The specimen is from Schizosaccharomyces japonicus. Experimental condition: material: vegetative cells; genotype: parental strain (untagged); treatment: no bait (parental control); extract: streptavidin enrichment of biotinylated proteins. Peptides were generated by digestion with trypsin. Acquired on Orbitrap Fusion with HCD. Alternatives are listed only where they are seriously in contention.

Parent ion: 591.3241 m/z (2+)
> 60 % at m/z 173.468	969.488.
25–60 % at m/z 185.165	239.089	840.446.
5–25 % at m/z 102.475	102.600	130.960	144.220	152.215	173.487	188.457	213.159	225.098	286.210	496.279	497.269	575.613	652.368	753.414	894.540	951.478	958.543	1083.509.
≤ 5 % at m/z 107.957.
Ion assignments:
496.279,y4
652.368,y6
753.414,y7
840.446,y8
969.488,y9
213.159,b2
951.478,y9-H2O
185.165,a2
Candidate peptides:
  VIESTGVFTTK: 0.99
Molecular formula: C53H88N12O18
Error: -0.3 ppm
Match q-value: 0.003